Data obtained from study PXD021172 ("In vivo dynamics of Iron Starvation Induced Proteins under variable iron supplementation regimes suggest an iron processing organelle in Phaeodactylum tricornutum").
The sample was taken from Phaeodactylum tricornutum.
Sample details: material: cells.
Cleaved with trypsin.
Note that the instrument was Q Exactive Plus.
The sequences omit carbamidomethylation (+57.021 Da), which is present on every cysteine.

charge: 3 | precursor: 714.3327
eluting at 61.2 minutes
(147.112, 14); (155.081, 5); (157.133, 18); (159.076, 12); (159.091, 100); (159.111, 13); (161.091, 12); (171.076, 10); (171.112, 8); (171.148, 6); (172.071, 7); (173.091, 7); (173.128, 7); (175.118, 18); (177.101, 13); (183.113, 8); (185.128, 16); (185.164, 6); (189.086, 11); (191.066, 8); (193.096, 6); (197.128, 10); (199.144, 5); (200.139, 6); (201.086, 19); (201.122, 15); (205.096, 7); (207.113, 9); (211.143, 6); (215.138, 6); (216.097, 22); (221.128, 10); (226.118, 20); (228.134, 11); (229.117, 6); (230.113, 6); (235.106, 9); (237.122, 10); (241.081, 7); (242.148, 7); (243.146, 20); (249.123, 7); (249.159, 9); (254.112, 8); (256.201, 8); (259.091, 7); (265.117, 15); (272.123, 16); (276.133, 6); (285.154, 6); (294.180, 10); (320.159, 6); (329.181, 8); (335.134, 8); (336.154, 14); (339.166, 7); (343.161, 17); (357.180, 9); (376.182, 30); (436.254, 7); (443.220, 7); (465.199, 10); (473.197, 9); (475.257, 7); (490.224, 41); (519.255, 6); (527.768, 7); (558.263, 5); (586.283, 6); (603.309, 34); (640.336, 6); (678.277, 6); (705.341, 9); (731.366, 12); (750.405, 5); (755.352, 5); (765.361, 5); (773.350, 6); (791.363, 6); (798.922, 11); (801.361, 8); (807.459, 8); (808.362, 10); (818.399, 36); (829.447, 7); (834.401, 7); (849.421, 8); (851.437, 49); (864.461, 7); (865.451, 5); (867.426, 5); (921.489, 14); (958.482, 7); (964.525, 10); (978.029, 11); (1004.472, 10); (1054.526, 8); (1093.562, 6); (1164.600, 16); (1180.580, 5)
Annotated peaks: y2 +GD 191.066; y4 +KG 376.182; y5 +N 490.224; y6 +I 603.309; y7 +Q 731.366; y8 +S 818.399; y9 +W 1004.472; b2 +TS 189.086; y5-NH3 473.197; y6-NH3 586.283; y7-H2O²⁺ 357.180; y10-H2O²⁺ 558.263; b2-H2O 171.076; b3-H2O 272.123; b4-H2O 343.161; b7-NH3 678.277; a2 161.091; int KGG 243.146; int GNL 285.154; int SQI 329.181; int YGN 335.134; int TAY 336.154; immonium W 159.091
Proposed peptide: TSTAYGNLAEEWSQINKGGD, 90%
Chemical formula: C91H137N25O35 | Theoretical neutral mass: 2139.9709 Da | Matched intensity: 37% | Cleavages seen: 8 of 19 | Observed mass: 2139.976 Da | Order not fixed by the main ion series: T1-S2, T3-E11, K17-G18, G19-D20